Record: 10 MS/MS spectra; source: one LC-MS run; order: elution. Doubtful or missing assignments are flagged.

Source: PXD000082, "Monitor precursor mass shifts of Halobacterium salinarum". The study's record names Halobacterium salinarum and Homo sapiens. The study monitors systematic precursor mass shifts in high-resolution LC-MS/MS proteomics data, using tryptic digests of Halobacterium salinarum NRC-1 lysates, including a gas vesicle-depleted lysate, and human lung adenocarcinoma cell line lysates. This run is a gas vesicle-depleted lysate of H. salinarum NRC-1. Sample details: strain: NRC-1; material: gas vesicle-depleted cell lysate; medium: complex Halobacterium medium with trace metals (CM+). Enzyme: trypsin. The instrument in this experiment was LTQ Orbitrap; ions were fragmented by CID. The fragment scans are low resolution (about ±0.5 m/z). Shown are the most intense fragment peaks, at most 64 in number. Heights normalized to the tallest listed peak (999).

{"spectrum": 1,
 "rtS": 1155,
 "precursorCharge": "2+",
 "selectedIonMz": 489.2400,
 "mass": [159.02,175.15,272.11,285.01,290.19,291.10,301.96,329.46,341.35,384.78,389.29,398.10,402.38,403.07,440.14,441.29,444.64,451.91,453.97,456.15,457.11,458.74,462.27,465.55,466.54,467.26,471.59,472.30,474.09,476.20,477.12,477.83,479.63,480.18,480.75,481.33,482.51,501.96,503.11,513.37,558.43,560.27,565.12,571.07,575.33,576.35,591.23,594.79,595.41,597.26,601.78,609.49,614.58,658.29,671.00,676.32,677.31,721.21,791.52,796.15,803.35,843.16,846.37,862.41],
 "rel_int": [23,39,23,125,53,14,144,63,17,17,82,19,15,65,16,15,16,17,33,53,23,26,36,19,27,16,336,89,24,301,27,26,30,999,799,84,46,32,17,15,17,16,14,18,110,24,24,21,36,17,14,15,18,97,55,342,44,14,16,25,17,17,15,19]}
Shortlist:
#1 WDTVSVDR (0.95)
Peak annotations:
m/z 175.15: y1
m/z 290.19: y2
m/z 389.29: y3
m/z 476.20: y4
m/z 575.33: y5
m/z 676.32: y6
m/z 301.96: b2
m/z 403.07: b3
m/z 272.11: y2-H2O
m/z 658.29: y6-H2O
m/z 285.01: b2-NH3
m/z 480.18: p-H2O(2+)
m/z 477.12: y4 M+1
m/z 576.35: y5 M+1
m/z 677.31: y6 M+1

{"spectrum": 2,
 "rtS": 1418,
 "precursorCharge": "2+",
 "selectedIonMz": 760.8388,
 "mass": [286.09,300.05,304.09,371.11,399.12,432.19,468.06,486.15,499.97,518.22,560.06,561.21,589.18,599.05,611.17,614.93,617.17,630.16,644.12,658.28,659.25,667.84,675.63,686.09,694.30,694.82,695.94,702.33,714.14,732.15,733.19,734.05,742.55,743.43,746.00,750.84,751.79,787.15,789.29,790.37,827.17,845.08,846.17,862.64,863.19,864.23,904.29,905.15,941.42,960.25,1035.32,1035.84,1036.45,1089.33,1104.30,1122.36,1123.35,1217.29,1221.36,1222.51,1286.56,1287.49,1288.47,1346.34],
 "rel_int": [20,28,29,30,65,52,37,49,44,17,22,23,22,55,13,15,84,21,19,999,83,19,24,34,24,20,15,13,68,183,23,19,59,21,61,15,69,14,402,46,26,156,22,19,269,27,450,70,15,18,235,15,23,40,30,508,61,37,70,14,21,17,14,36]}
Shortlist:
#1 LGEVSMDMPEQER (0.99)
Peak annotations:
m/z 304.09: y2
m/z 432.19: y3
m/z 561.21: y4
m/z 658.28: y5
m/z 789.29: y6
m/z 904.29: y7
m/z 1035.32: y8
m/z 1122.36: y9
m/z 1221.36: y10
m/z 675.63: y11(2+)
m/z 300.05: b3
m/z 399.12: b4
m/z 486.15: b5
m/z 617.17: b6
m/z 732.15: b7
m/z 863.19: b8
m/z 1089.33: b10
m/z 1217.29: b11
m/z 1346.34: b12
m/z 1104.30: y9-H2O
m/z 468.06: b5-H2O
m/z 714.14: b7-H2O
m/z 371.11: a4
m/z 589.18: a6
m/z 751.79: p-H2O(2+)
m/z 659.25: y5 M+1
m/z 733.19: b7 M+1
m/z 790.37: y6 M+1
m/z 864.23: b8 M+1
m/z 905.15: y7 M+1
m/z 1123.35: y9 M+1
m/z 1222.51: y10 M+1

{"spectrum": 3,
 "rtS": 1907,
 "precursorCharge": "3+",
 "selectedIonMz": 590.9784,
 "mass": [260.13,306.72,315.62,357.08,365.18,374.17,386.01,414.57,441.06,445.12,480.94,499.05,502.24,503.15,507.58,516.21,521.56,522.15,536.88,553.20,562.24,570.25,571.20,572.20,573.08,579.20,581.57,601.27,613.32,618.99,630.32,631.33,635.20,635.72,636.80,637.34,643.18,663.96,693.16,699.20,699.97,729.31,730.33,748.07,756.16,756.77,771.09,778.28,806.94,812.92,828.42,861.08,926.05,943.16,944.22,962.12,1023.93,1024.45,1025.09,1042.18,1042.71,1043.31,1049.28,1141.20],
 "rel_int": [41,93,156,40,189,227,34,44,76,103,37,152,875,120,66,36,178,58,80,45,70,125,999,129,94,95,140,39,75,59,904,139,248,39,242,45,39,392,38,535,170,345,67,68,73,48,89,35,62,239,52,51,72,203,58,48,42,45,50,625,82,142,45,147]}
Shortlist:
#1 ASLNLAEDEVVQGANLK (0.99)
Peak annotations:
m/z 260.13: y2
m/z 374.17: y3
m/z 445.12: y4
m/z 502.24: y5
m/z 630.32: y6
m/z 315.62: y6(2+)
m/z 729.31: y7
m/z 365.18: y7(2+)
m/z 828.42: y8
m/z 414.57: y8(2+)
m/z 536.88: y10(2+)
m/z 601.27: y11(2+)
m/z 636.80: y12(2+)
m/z 693.16: y13(2+)
m/z 806.94: y15(2+)
m/z 386.01: b4
m/z 499.05: b5
m/z 570.25: b6
m/z 943.16: b9
m/z 1042.18: b10
m/z 521.56: b10(2+)
m/z 1141.20: b11
m/z 571.20: b11(2+)
m/z 635.20: b12(2+)
m/z 663.96: b13(2+)
m/z 812.92: b16(2+)
m/z 357.08: y3-NH3
m/z 553.20: b6-NH3
m/z 1024.45: b10-H2O
m/z 562.24: b11-H2O(2+)
m/z 699.20: b7 or b14(2+)
m/z 503.15: y5 M+1
m/z 631.33: y6 M+1
m/z 730.33: y7 M+1
m/z 944.22: b9 M+1

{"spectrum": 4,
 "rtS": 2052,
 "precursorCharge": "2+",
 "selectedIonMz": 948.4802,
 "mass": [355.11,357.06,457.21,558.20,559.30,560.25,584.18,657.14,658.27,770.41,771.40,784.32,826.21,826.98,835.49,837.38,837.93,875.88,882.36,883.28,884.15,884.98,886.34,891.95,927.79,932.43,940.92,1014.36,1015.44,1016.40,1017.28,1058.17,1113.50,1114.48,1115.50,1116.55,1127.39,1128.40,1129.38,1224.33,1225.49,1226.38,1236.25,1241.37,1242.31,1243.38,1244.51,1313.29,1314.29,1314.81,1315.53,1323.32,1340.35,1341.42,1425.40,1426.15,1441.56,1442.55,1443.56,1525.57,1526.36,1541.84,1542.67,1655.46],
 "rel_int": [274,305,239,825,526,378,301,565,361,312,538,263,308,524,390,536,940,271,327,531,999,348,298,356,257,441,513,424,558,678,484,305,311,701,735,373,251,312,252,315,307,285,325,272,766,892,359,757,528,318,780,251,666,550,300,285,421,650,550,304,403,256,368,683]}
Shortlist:
#1 MPQVQAQVEDLVGQEPK (0.90)
Peak annotations:
m/z 558.20: y5
m/z 770.41: y7
m/z 1014.36: y9
m/z 1113.50: y10
m/z 1241.37: y11
m/z 883.28: y16(2+)
m/z 357.06: b3
m/z 584.18: b5
m/z 882.36: b8
m/z 355.11: y3-H2O
m/z 657.14: y12(2+) or y6

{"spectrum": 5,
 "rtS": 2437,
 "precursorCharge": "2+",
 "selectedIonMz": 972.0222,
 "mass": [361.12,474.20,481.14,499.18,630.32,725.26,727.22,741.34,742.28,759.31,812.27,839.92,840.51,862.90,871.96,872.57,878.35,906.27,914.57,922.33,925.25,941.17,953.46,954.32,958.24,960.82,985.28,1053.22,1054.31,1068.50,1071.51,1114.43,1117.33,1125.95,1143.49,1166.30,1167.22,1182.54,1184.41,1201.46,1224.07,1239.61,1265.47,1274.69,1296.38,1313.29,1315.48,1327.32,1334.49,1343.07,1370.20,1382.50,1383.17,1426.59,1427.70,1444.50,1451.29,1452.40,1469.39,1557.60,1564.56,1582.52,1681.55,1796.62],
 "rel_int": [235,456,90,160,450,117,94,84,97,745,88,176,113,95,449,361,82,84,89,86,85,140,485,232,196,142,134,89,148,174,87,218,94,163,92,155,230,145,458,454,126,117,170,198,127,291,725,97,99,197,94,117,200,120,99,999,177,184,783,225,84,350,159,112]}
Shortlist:
#1 VTGGAIENSELIEGVIVDK (0.99)
Peak annotations:
m/z 361.12: y3
m/z 474.20: y4
m/z 630.32: y6
m/z 759.31: y7
m/z 872.57: y8
m/z 985.28: y9
m/z 1114.43: y10
m/z 1201.46: y11
m/z 1315.48: y12
m/z 1444.50: y13
m/z 1557.60: y14
m/z 871.96: y17(2+)
m/z 922.33: y18(2+)
m/z 499.18: b6
m/z 958.24: b10
m/z 1071.51: b11
m/z 1184.41: b12
m/z 1313.29: b13
m/z 1469.39: b15
m/z 1582.52: b16
m/z 1681.55: b17
m/z 1796.62: b18
m/z 1426.59: y13-H2O
m/z 481.14: b6-H2O
m/z 725.26: b8-NH3
m/z 812.27: b9-NH3
m/z 941.17: b10-NH3
m/z 1053.22: b11-H2O
m/z 1054.31: b11-NH3
m/z 1166.30: b12-H2O
m/z 1296.38: b13-NH3
m/z 1452.40: b15-NH3
m/z 1564.56: b16-H2O
m/z 742.28: b8 or y7-NH3
m/z 1427.70: y13-H2O M+1

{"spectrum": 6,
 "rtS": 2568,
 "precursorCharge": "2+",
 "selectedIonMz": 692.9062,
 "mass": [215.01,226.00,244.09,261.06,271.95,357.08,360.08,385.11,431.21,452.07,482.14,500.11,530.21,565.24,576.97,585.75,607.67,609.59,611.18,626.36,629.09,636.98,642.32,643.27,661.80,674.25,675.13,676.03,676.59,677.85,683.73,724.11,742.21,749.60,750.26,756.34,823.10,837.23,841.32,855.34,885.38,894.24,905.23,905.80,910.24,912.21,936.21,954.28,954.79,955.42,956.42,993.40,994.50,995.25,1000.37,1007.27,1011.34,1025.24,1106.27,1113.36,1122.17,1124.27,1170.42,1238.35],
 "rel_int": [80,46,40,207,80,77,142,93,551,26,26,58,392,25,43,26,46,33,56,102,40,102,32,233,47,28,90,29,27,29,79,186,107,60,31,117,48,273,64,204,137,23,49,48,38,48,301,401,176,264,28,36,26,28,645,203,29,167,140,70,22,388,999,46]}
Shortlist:
#1 TLGIDELIVAVNK (0.99)
Peak annotations:
m/z 261.06: y2
m/z 360.08: y3
m/z 431.21: y4
m/z 530.21: y5
m/z 643.27: y6
m/z 756.34: y7
m/z 885.38: y8
m/z 1000.37: y9
m/z 1170.42: y11
m/z 585.75: y11(2+)
m/z 642.32: y12(2+)
m/z 215.01: b2
m/z 271.95: b3
m/z 385.11: b4
m/z 500.11: b5
m/z 629.09: b6
m/z 742.21: b7
m/z 855.34: b8
m/z 954.28: b9
m/z 482.14: b5-H2O
m/z 611.18: b6-H2O
m/z 837.23: b8-H2O
m/z 357.08: a4
m/z 683.73: p-H2O(2+)

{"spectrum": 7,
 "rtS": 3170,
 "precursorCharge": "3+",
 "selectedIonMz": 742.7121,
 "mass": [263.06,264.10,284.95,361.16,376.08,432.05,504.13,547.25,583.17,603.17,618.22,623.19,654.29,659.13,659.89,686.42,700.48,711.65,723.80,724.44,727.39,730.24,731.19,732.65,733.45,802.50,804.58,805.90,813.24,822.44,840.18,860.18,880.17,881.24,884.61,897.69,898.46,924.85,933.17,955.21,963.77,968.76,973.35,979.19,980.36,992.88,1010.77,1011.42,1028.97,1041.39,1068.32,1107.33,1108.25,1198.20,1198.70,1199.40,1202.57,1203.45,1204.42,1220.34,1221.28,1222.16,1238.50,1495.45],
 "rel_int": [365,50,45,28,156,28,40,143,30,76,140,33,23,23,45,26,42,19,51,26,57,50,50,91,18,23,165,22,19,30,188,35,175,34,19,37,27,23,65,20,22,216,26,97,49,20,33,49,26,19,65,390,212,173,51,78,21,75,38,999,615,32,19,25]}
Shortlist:
#1 AVEIGLADEIGGLDAAIADAADR (0.99)
Peak annotations:
m/z 361.16: y3
m/z 432.05: y4
m/z 547.25: y5
m/z 618.22: y6
m/z 802.50: y8
m/z 822.44: y17(2+)
m/z 583.17: b6
m/z 654.29: b7
m/z 1011.42: b10
m/z 1068.32: b11
m/z 1238.50: b13
m/z 804.58: b17(2+)
m/z 840.18: b18(2+)
m/z 968.76: b21(2+)

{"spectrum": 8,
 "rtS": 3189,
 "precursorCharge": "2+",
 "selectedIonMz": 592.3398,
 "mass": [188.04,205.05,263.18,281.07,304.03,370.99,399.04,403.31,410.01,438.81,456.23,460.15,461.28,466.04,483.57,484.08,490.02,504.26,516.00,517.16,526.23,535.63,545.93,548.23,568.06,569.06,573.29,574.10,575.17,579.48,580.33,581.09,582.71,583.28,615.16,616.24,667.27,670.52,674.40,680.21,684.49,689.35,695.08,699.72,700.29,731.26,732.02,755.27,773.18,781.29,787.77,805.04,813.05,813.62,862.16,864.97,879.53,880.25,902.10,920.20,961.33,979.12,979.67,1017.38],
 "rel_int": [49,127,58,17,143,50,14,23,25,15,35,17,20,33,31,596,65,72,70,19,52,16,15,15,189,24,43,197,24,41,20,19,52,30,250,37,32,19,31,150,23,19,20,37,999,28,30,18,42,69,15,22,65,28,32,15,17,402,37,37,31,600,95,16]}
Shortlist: unknown

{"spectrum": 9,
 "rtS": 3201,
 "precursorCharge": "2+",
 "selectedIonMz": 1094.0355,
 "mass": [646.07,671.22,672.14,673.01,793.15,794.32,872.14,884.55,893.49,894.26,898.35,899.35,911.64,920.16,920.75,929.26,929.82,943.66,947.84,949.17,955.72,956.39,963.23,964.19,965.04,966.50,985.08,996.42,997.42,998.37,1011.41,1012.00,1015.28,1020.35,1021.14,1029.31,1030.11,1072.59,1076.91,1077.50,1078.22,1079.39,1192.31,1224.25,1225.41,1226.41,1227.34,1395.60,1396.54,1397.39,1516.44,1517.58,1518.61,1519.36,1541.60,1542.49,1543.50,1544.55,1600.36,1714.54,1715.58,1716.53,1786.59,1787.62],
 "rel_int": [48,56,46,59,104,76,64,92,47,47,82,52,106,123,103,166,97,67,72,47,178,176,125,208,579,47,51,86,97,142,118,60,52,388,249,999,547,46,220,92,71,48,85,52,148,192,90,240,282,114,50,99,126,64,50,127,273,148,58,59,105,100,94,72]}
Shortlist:
#1 AYHPTTPEVLDGLFGDAAAEL (0.90)
Peak annotations:
m/z 793.15: y8
m/z 963.23: y10
m/z 671.22: b6
m/z 996.42: b9
m/z 1541.60: b14
m/z 964.19: b19(2+)

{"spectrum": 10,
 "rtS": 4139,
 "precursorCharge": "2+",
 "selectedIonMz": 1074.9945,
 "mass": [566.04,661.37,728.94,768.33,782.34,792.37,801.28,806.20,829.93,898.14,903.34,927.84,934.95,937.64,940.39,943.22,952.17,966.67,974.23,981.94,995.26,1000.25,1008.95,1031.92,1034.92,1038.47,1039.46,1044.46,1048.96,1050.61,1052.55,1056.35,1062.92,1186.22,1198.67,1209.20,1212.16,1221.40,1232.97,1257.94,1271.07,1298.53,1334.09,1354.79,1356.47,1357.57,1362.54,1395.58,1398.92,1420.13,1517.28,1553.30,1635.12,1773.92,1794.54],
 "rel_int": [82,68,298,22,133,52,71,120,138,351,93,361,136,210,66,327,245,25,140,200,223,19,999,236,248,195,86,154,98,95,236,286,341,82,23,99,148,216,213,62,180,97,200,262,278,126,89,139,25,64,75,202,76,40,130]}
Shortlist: none found